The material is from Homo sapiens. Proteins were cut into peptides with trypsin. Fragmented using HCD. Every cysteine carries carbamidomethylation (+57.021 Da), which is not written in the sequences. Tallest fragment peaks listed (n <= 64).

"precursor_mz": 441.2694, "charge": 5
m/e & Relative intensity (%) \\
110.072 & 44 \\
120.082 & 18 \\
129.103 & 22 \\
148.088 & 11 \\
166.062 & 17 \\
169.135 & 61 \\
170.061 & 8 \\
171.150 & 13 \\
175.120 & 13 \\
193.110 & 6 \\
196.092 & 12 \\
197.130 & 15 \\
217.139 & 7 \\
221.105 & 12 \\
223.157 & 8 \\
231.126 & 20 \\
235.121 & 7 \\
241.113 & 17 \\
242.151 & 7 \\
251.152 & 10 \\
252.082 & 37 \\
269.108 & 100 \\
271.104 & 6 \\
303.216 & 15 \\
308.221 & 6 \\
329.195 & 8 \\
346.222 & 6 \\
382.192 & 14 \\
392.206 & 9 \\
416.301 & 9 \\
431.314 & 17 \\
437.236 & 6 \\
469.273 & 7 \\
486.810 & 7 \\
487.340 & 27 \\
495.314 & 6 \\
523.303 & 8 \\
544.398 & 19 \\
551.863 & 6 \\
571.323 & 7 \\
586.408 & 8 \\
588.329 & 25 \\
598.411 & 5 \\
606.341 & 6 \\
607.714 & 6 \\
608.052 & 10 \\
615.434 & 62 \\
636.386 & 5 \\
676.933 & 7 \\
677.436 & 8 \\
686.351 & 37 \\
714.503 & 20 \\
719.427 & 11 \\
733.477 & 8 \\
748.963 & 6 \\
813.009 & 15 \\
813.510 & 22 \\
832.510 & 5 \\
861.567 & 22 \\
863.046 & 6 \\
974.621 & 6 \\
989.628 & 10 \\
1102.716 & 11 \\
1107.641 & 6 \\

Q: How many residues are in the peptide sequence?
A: A total of 19 residues.

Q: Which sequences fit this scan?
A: IMHPVSGKHILQFVAIKRK
Conf.: near certain, 99%

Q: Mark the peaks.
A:
y2 303.216
y3 431.314
y4 544.398
y5 615.434
y5^2+ 308.221
y6 714.503
y7 861.567
y8 989.628
y8^2+ 495.314
y9 1102.716
y9^2+ 551.863
y11^2+ 676.933
y14^2+ 813.009
y16^3+ 607.714
b3 382.192
y1-H2O 129.103
y5-NH3 598.411
y8-NH3^2+ 486.810
a2 217.139
internal-PVSGKH 606.341
Imm-H 110.072
Imm-F 120.082
y16^3+ M+1 608.052
y11^2+ M+1 677.436
y14^2+ M+1 813.510

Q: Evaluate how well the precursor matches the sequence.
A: theoretical_mz=441.2669; error=+5.6 ppm.